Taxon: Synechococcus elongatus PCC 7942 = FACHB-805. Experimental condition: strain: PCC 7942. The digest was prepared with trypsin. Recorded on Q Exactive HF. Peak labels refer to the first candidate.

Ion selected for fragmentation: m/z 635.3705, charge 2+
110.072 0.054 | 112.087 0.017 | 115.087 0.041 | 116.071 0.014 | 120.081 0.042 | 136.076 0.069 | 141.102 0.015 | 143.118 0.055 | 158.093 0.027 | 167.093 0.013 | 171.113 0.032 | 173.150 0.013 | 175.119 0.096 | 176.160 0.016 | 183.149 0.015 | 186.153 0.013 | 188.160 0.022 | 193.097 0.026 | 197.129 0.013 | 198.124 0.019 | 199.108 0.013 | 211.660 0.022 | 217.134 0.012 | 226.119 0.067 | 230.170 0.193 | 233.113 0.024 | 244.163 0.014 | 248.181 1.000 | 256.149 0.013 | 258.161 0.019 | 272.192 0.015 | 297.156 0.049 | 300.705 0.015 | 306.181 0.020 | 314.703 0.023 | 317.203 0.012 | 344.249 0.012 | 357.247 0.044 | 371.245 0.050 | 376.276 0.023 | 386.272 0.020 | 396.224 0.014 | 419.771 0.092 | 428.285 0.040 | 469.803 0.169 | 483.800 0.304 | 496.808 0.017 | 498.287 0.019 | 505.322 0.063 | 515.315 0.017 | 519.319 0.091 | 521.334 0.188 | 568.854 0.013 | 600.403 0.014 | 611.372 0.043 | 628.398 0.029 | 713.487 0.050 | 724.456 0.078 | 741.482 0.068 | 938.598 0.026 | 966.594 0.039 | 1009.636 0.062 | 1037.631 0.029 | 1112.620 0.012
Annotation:
233.113,y2 +VD
386.272,b1 +(tmt)-R
515.315,b2 +E
628.398,b3 +L
741.482,b4 +L
371.245,b4^2+
419.771,b5^2+ +P
966.594,b6 +Q
483.800,b6^2+
1037.631,b7 +A
519.319,b7^2+
568.854,b8^2+ +V
498.287,b2-17
611.372,b3-17
724.456,b4-17
600.403,a3
713.487,a4
938.598,a6
1009.636,a7
297.156,int PQA
396.224,int PQAV
112.087,imm(R-17)
230.170,cleaved tag
Peptide call: (tmt)-RELLPQAVD - high, 99%
Intensity explained: 36%
Observed mass: 1268.726 Da
Residues whose order the peaks leave open: none